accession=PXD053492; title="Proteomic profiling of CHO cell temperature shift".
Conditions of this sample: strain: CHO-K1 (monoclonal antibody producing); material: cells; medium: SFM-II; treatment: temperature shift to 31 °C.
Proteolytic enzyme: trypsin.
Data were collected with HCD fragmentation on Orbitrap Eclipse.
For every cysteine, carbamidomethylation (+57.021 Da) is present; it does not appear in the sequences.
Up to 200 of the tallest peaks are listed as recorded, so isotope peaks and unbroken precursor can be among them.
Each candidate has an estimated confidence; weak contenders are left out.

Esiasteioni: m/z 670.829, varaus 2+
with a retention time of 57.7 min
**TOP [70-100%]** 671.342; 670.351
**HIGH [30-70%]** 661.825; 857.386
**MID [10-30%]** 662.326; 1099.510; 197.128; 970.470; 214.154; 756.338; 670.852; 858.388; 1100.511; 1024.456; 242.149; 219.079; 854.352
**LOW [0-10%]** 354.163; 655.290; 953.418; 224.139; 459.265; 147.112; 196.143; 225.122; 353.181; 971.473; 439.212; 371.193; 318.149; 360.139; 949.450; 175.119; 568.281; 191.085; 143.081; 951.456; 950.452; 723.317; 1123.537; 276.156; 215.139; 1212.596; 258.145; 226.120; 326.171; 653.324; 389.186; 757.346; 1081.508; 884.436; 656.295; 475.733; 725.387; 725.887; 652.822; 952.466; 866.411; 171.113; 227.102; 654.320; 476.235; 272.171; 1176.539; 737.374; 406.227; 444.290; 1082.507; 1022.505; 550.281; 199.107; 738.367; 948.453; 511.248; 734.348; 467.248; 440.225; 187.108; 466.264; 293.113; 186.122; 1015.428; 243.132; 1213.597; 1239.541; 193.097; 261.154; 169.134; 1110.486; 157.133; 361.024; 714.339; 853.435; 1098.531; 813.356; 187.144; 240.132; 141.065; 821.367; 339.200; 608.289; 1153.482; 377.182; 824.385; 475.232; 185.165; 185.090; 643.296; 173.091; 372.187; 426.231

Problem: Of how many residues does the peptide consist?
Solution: Number of residues: 11.

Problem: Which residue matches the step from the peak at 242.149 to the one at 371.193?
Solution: A difference of 129.044 is observed; it matches glutamate (E), residue mass 129.043.

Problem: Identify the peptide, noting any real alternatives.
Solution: QLEITTSEYEK
Match confidence: 0.99

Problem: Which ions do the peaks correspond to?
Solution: 147.112 -> y1, 276.156 -> y2, 439.212 -> y3, 655.290 -> y5, 756.338 -> y6, 857.386 -> y7, 970.470 -> y8, 1099.510 -> y9, 1212.596 -> y10, 242.149 -> b2, 371.193 -> b3, 258.145 -> y2-H2O, 1081.508 -> y9-H2O, 224.139 -> b2-H2O, 225.122 -> b2-NH3, 353.181 -> b3-H2O, 354.163 -> b3-NH3, 466.264 -> b4-H2O, 467.248 -> b4-NH3, 884.436 -> b8-H2O, 1176.539 -> b10-H2O, 214.154 -> a2, 661.825 -> p-H2O++, 187.144 -> IT-CO internal, 197.128 -> IT-H2O internal, 215.139 -> IT internal, 243.132 -> LE internal, 293.113 -> EY internal, 656.295 -> y5 iso1, 662.326 -> p-H2O++ iso1, 757.346 -> y6 iso1, 858.388 -> y7 iso1, 971.473 -> y8 iso1, 1082.507 -> y9-H2O iso1, 1100.511 -> y9 iso1, 1213.597 -> y10 iso1

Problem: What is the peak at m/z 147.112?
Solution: That's y1 at m/z 147.112, in other words the last residue (K), charge 1+.